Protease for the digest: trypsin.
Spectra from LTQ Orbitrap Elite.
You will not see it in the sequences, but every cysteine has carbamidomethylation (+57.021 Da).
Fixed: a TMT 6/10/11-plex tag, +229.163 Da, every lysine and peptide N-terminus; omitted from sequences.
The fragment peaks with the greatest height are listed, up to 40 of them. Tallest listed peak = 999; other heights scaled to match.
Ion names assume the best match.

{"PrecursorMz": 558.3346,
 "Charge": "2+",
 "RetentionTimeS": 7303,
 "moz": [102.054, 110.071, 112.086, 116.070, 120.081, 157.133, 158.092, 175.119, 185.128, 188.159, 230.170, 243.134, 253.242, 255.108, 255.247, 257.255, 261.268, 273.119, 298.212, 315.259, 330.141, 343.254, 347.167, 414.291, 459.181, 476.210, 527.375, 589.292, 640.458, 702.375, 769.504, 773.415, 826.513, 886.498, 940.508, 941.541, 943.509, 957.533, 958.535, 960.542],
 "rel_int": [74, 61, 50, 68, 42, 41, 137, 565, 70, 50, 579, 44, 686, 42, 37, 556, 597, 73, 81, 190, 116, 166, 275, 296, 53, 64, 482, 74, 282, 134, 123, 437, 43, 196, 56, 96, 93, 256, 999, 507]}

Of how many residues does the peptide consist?
It has 8 residues.

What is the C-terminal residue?
Arginine (R).

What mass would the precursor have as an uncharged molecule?
1114.655 Da, obtained as 2 × (m/z − 1.00728).

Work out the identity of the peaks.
{"E immonium": 102.05, "R-NH3 immonium": 112.09, "AL-CO internal": 157.13, "y1-NH3+": 158.09, "y1+": 175.12, "AL internal": 185.13, "whole tag": 230.17, "LE internal": 243.13, "y2-NH3+": 273.12, "ALL internal": 298.21, "a1+": 315.26, "y3-NH3+": 330.14, "b1+": 343.25, "y3+": 347.17, "b2+": 414.29, "y4-NH3+": 459.18, "y4+": 476.21, "b3+": 527.38, "y5+": 589.29, "b4+": 640.46, "y6+": 702.38, "b5+": 769.50, "y7+": 773.42, "b7+": 941.54}

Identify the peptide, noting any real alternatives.
IALLEGDR (almost certain)

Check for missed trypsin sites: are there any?
Missed sites: 0.

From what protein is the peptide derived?
ODAD1 central coiled coil region domain-containing protein (MGAL_10B011298, A0A8B6CX54), residues 24 to 31.